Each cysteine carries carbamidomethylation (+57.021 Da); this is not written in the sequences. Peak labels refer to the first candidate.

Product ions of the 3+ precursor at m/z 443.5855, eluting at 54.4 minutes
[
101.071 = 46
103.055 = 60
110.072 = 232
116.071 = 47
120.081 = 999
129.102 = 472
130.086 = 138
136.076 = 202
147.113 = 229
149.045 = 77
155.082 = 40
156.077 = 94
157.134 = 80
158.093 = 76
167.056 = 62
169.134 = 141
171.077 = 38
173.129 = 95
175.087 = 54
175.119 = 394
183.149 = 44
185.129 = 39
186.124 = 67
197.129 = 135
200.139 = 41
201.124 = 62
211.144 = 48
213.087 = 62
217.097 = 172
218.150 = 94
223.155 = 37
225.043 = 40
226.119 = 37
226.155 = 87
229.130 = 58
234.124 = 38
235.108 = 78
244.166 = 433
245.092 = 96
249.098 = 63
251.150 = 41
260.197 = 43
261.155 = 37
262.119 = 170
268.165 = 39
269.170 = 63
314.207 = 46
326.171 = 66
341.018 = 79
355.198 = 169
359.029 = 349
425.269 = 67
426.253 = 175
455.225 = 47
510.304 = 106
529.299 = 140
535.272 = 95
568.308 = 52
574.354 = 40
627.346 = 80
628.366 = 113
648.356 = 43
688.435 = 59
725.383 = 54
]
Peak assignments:
- y1-H2O, 129.102
- y1-NH3, 130.086
- y1, 147.113
- y2-H2O, 200.139
- y2-NH3, 201.124
- y2, 218.150
- b2-NH3, 226.119
- b4, 455.225
- y5, 535.272
- b5, 568.308
- y6, 648.356
Plausible peptides:
1) KNPDILISTEAK | probable
Elemental formula: C58H101N15O20 | Cleavages seen: 6 of 11 | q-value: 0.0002

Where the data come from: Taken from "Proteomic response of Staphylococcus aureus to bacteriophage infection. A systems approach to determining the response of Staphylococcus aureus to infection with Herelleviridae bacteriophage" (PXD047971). Species of origin: Staphylococcus aureus. The study asks how a phage-resistant clinical Staphylococcus aureus strain of sequence type 239 responds to infection with a Herelleviridae phage. Exponential cultures were either infected with phage vB_SauM-515A1 at MOI 10 or left uninfected for 30 min, in three biological replicates, and analysed by proteomics alongside transcriptomics. Cells were lysed with lysostaphin and deoxycholate, reduced with TCEP, alkylated with chloroacetamide, precipitated with chloroform-methanol, digested with trypsin and desalted on C18. Analysis was by nanoLC reversed-phase C18 on a Q Exactive HF-X with nano-ESI. Recorded for this sample: strain: SA191REV (sequence type 239); material: cells; medium: LB. The peptides come from proteins digested with trypsin.